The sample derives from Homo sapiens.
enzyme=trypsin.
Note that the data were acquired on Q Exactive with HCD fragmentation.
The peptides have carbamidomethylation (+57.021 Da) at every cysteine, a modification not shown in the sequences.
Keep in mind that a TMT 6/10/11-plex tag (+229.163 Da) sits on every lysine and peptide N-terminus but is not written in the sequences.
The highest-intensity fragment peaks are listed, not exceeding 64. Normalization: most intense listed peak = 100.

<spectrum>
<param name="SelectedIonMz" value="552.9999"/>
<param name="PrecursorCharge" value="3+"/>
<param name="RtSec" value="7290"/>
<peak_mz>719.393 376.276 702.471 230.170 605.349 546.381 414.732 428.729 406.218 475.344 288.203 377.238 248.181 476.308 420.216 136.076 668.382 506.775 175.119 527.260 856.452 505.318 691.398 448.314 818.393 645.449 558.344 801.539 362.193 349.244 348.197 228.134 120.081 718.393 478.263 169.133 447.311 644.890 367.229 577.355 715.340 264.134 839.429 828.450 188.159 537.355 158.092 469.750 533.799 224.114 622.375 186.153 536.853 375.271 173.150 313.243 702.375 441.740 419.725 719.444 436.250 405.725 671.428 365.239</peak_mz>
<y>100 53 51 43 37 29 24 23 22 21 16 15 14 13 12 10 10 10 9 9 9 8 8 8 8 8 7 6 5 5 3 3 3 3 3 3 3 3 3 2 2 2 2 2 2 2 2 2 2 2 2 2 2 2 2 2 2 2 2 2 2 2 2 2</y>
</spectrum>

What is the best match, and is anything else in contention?
FVENHVGVAVK
Est. probability: 0.99
Close rivals: none found

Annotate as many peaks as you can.
120.081 (imm. F), 228.134 (int. GVA), 230.170 (intact tag), 349.244 (a1), 376.276 (y1), 377.238 (b1), 419.725 (b5-H2O^2), 420.216 (b5-NH3^2), 428.729 (b5^2), 448.314 (a2), 469.750 (b6-NH3^2), 475.344 (y2), 476.308 (b2), 478.263 (b6^2), 506.775 (b7^2), 546.381 (y3), 577.355 (a3), 605.349 (b3), 645.449 (y4), 691.398 (a4), 702.471 (y5), 719.393 (b4), 801.539 (y6), 828.450 (a5), 839.429 (b5-NH3), 856.452 (b5)